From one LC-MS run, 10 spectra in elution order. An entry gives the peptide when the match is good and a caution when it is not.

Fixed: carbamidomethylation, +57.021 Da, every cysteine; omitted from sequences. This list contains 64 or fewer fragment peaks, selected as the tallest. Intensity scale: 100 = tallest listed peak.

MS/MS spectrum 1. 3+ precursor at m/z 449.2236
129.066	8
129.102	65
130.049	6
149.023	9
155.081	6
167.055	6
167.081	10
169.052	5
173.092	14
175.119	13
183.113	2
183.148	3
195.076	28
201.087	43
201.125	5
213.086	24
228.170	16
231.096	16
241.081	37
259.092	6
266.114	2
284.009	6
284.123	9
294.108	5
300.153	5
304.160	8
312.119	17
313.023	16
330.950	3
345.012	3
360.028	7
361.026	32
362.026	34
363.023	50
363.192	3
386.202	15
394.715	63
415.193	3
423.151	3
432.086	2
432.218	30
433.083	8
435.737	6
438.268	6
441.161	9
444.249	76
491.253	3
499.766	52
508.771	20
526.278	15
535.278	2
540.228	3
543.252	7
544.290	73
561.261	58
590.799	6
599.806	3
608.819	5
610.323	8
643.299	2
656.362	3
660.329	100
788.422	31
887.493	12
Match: EEAEVKVEQER (99%)
Fragment ions: 660.329 (y5), 444.249 (y7++), 544.290 (y9++), 394.715 (y6++), 561.261 (y4), 499.766 (y8-H2O++), 201.087 (EA internal), 241.081 (b2-H2O), 788.422 (y6), 432.218 (y3), 508.771 (y8++), 312.119 (b3-H2O), 228.170 (VK internal), 231.096 (a2), 386.202 (y6-NH3++), 173.092 (EA-CO internal), 175.119 (y1), 887.493 (y7), 441.161 (b4-H2O), 304.160 (y2), 543.252 (y4-H2O), 259.092 (b2), 435.737 (y7-NH3++), 300.153 (AEV internal), 599.806 (y10-H2O++), 540.228 (b5-H2O), 415.193 (y3-NH3), 643.299 (y5-NH3), 535.278 (y9-H2O++)

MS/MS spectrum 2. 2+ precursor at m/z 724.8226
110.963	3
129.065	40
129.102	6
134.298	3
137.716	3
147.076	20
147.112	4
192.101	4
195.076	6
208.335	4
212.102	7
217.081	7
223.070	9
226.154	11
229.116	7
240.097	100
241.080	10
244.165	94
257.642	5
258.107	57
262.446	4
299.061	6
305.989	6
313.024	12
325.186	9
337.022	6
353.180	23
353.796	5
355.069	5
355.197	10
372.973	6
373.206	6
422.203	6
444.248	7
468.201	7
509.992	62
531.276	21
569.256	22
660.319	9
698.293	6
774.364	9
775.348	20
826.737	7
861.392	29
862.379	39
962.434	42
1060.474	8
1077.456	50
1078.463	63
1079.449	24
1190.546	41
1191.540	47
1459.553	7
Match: EQLDTSN(+0.98)ESAEPK (65%); EQLDTSNESAEPK with an M+1 precursor (35%)
Fragment ions, taking the likeliest candidate: 240.097 (b2-H2O), 244.165 (y2), 1078.463 (y10), 258.107 (b2), 1191.540 (y11), 862.379 (y8), 353.180 (b3-H2O), 569.256 (b5-H2O), 531.276 (y5), 775.348 (y7), 226.154 (y2-H2O), 355.197 (y3-H2O), 241.080 (b2-NH3), 660.319 (y6), 217.081 (DT internal), 444.248 (y4), 468.201 (b4-H2O), 229.116 (LD internal), 129.102 (y1-H2O), 373.206 (y3), 147.112 (y1)

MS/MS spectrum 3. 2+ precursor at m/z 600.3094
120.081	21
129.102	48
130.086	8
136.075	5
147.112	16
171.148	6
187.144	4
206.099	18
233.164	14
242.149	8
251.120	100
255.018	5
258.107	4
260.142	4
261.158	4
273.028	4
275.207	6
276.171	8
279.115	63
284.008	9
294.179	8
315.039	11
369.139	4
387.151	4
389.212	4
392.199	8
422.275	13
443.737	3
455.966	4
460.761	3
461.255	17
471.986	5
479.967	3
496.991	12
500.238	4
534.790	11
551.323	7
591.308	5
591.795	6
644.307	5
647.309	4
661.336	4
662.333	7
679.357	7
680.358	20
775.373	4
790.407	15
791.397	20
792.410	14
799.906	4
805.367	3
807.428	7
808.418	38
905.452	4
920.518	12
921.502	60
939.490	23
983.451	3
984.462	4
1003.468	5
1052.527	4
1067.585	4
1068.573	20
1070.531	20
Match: MFIQQ(+0.98)EFKK (99%)
Fragment ions: 251.120 (a2), 279.115 (b2), 921.502 (y7), 129.102 (y1-H2O), 808.418 (y6), 120.081 (imm(F)), 791.397 (y6-NH3), 680.358 (y5), 1068.573 (y8), 461.255 (y7++), 147.112 (y1), 790.407 (y6-H2O), 233.164 (FI-CO internal), 422.275 (y3), 534.790 (y8++), 130.086 (y1-NH3), 276.171 (FK internal), 392.199 (b3), 242.149 (IQ internal), 275.207 (y2), 591.795 (prec-NH3++), 591.308 (prec-H2O++), 261.158 (FI internal), 258.107 (QQ(+0.98) internal), 369.139 (QQ(+0.98)E-H2O internal), 387.151 (QQ(+0.98)E internal), 500.238 (IQQ(+0.98)E internal)

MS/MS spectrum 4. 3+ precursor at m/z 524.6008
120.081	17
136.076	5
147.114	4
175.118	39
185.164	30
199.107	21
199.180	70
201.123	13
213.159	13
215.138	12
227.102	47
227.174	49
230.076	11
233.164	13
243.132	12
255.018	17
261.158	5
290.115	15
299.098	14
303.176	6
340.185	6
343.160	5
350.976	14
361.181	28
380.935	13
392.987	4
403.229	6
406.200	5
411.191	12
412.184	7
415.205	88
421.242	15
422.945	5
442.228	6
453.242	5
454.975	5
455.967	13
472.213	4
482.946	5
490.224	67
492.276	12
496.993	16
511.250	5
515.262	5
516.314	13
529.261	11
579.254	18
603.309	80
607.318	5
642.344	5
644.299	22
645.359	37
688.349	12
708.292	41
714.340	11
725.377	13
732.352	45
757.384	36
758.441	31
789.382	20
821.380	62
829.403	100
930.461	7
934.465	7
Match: VLNDSLTPEIEADR (99%)
Fragment ions: 829.403 (y7), 415.205 (y7++), 603.309 (y5), 490.224 (y4), 227.102 (PE internal), 732.352 (y6), 175.118 (y1), 185.164 (a2), 361.181 (y3), 199.107 (TP internal), 213.159 (b2), 725.377 (b7-H2O), 201.123 (SL internal), 215.138 (LT internal), 243.132 (EI internal), 714.340 (y6-H2O), 529.261 (b5), 230.076 (ND internal), 442.228 (b4), 340.185 (PEI internal), 406.200 (y7-H2O++), 343.160 (LND internal), 642.344 (b6), 511.250 (b5-H2O), 472.213 (y4-H2O)

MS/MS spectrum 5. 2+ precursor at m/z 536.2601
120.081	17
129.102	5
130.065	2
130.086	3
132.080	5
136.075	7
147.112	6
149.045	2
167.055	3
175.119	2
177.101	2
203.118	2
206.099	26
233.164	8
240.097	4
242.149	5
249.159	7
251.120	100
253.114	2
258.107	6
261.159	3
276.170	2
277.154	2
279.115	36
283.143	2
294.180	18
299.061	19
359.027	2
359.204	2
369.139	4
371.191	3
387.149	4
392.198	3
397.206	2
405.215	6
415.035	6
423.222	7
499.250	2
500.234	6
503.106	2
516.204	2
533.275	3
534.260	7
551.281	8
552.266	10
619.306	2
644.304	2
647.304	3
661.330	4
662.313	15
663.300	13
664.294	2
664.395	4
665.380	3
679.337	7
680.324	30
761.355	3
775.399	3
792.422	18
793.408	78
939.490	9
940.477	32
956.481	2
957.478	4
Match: MFIQQ(+0.98)EFK (50%); MFIQ(+0.98)QEFK (50%)
Fragment ions, taking the likeliest candidate: 251.120 (a2), 793.408 (y6), 279.115 (b2), 940.477 (y7), 680.324 (y5), 294.180 (y2), 120.081 (imm(F)), 662.313 (y5-H2O), 663.300 (y5-NH3), 552.266 (y4), 233.164 (FI-CO internal), 423.222 (y3), 147.112 (y1), 405.215 (y3-H2O), 500.234 (IQQ(+0.98)E internal), 258.107 (QQ(+0.98) internal), 242.149 (IQ internal), 129.102 (y1-H2O), 369.139 (QQ(+0.98)E-H2O internal), 387.149 (QQ(+0.98)E internal), 392.198 (b3), 261.159 (FI internal), 371.191 (IQQ(+0.98) internal), 130.086 (y1-NH3), 775.399 (y6-H2O), 276.170 (y2-H2O), 397.206 (y6++), 277.154 (y2-NH3)

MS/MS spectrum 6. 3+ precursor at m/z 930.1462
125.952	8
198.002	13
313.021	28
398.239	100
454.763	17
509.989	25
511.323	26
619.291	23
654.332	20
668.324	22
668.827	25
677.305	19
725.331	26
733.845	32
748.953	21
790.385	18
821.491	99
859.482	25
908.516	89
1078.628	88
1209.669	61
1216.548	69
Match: IPVHQNGLSM(+15.99)NQMLMGLSPNVLPGPK (80%); IPVHQNGLSMNQM(+15.99)LMGLSPNVLPGPK (10%)
Fragment ions, taking the likeliest candidate: 398.239 (y4), 821.491 (y8), 908.516 (y9), 1078.628 (y11), 1209.669 (y12), 733.845 (b13++), 725.331 (b13-NH3++), 511.323 (y5), 859.482 (b8), 668.827 (b12++ isotope), 668.324 (b12++), 790.385 (b14++), 454.763 (y9++)

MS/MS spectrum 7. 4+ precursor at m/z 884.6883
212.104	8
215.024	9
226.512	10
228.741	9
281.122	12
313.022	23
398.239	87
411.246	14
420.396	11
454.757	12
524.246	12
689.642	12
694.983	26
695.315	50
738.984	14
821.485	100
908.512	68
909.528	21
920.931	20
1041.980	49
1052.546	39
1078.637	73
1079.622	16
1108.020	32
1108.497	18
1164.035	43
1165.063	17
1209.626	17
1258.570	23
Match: TESSSDRIPVHQN(+0.98)GLSMNQMLMGLSPNVLPGPK (55%); TESSSDRIPVHQ(+0.98)NGLSMNQMLMGLSPNVLPGPK (5%)
Fragment ions, taking the likeliest candidate: 821.485 (y8), 398.239 (y4), 1078.637 (y11), 908.512 (y9), 695.315 (b19+++ isotope), 1041.980 (b19++), 1164.035 (b21++), 694.983 (b19+++), 920.931 (b17++), 411.246 (y8++), 454.757 (y9++), 212.104 (PN internal)

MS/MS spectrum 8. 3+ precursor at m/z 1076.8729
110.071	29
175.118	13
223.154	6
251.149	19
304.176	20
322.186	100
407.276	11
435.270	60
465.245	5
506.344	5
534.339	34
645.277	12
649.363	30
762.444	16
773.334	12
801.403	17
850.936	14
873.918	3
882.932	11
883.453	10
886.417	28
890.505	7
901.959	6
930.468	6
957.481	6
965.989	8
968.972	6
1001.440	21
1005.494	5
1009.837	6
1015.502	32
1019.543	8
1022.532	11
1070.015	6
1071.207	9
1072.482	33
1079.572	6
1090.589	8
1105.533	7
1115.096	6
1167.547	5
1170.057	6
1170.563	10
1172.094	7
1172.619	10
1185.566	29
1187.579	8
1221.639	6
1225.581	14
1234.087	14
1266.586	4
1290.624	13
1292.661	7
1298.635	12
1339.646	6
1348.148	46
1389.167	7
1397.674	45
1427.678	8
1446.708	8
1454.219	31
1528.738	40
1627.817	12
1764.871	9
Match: ALHLVDIQEAMATAHVTEILADIQSHMDR (99%)
Fragment ions: 322.186 (b3), 435.270 (b4), 1348.148 (y24++), 1397.674 (y25++), 1528.738 (y13), 534.339 (b5), 1072.482 (y9), 1015.502 (y27+++), 1454.219 (y26++), 649.363 (b6), 1185.566 (y10), 110.071 (imm(H)), 886.417 (y7), 1001.440 (y8), 304.176 (b3-H2O), 251.149 (LH internal), 801.403 (b15++), 762.444 (b7), 1225.581 (y22-NH3++), 1234.087 (y22++), 850.936 (b16++), 175.118 (y1), 1290.624 (y23++), 645.277 (y5), 773.334 (y6), 1298.635 (y11), 1627.817 (y14), 882.932 (y15++), 407.276 (a4), 1022.532 (b19++), 1170.563 (y21++ isotope), 1071.207 (prec-NH3+++), 1764.871 (y15), 1427.678 (y12), 965.989 (b18++), 1090.589 (b10), 1019.543 (b9), 1105.533 (y20++), 1292.661 (b12), 890.505 (b8), 1172.094 (b22++), 1389.167 (y25-NH3++), 968.972 (y17++), 957.481 (b18-NH3++), 1070.015 (y19++), 1170.057 (y21++), 223.154 (LH-CO internal), 1221.639 (b11), 506.344 (a5), 1167.547 (y10-H2O), 465.245 (HLVD internal), 873.918 (y15-H2O++)

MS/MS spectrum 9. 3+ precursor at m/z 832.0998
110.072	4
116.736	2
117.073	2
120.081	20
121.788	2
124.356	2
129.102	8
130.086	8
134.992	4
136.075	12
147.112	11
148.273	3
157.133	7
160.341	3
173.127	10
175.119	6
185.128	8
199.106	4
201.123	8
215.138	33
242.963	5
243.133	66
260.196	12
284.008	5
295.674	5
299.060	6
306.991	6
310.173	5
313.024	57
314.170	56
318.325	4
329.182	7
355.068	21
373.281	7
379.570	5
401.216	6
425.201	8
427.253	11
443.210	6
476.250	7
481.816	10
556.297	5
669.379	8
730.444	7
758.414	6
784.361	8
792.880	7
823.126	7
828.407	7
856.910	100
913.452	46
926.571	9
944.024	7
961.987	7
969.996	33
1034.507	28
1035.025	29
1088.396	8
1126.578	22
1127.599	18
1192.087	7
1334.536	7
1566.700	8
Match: IEALELLGASFANDRENYDIIK (99%)
Fragment ions: 856.910 (y15++), 243.133 (b2), 314.170 (b3), 913.452 (y16++), 969.996 (y17++), 215.138 (a2), 1034.507 (y18++), 1126.578 (y20++), 120.081 (imm(F)), 136.075 (imm(Y)), 260.196 (y2), 427.253 (b4), 147.112 (y1), 129.102 (y1-H2O), 130.086 (y1-NH3), 669.379 (b6), 784.361 (y13-NH3++), 185.128 (AL internal), 373.281 (y3), 329.182 (LGAS internal), 157.133 (AL-CO internal), 828.407 (y14++), 792.880 (y13++), 443.210 (EALE internal), 556.297 (b5)

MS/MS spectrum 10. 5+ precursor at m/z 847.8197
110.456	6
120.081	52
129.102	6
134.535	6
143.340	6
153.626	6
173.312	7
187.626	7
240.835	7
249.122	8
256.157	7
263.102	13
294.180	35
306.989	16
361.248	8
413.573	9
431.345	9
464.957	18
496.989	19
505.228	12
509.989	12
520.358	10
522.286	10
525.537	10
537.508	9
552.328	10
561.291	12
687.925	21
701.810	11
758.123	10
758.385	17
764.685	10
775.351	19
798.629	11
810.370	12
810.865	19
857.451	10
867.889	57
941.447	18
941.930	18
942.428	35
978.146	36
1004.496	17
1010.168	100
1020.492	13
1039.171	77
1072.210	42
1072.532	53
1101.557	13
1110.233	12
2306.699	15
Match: FDLETFGPLVSPPIRPSLSEGLFN(+0.98)AFDENRDNHIDFK (50%); FDLETFGPLVSPPIRPSLSEGLFNAFDENRDNHIDFK with an M+1 precursor (40%)
Fragment ions, taking the likeliest candidate: 1072.532 (y28+++), 120.081 (imm(F)), 978.146 (y25+++), 942.428 (y15++ isotope), 294.180 (y2), 775.351 (y12++), 810.865 (y13++), 941.930 (y15++), 1020.492 (b9), 263.102 (b2), 1101.557 (b10-H2O), 505.228 (b4), 810.370 (b7), 1110.233 (y29+++), 701.810 (y11++), 522.286 (y4), 129.102 (y1-H2O)

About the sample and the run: Material from Homo sapiens was analysed. Enzymatic digestion was performed using trypsin. Fragmentation by HCD.